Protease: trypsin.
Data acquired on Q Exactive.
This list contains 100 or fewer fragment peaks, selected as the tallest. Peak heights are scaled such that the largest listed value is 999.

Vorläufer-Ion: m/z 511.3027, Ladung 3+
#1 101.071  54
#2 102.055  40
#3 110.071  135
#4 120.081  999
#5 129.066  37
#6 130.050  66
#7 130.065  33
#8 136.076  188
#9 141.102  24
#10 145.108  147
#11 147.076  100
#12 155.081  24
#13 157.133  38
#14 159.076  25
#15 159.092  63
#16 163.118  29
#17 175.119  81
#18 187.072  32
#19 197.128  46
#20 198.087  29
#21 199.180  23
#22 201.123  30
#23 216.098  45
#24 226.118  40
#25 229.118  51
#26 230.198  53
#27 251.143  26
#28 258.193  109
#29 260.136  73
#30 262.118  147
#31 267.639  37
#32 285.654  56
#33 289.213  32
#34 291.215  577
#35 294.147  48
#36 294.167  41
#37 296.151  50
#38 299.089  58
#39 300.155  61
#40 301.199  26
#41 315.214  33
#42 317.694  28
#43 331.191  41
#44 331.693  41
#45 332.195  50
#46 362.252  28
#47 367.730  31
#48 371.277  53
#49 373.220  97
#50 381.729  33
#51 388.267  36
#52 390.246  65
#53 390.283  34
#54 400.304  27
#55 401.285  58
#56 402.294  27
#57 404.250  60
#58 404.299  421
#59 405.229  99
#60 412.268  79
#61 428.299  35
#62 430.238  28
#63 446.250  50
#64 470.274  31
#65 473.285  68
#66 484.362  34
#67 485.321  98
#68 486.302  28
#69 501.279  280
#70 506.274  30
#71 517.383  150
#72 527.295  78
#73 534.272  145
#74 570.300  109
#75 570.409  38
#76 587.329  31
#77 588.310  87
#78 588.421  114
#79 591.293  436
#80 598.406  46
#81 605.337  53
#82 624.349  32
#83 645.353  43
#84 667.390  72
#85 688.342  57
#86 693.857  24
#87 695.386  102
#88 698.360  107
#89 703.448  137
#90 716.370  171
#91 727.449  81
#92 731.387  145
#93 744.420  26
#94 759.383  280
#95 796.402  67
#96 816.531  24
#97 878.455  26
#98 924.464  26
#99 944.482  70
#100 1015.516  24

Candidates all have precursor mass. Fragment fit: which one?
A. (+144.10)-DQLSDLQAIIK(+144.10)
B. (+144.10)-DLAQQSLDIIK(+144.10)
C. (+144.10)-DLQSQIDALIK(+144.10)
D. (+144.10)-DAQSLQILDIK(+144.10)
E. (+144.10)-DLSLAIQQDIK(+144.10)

(+144.10)-DLQSQIDALIK(+144.10), option C. Matched ions (b and y): 9 for A, 6 for B, 13 for C, 3 for D and 4 for E.

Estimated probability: 99%
Ion assignments:
101.071 → Imm-Q
145.108 → whole tag
260.136 → b1
291.215 → y1
300.155 → IDA internal
373.220 → b2
404.299 → y2
473.285 → a3
501.279 → b3
517.383 → y3
570.300 → b4-H2O
570.409 → y4-H2O
588.310 → b4
588.421 → y4
698.360 → b5-H2O
703.448 → y5
716.370 → b5
816.531 → y6
944.482 → b7
1015.516 → b8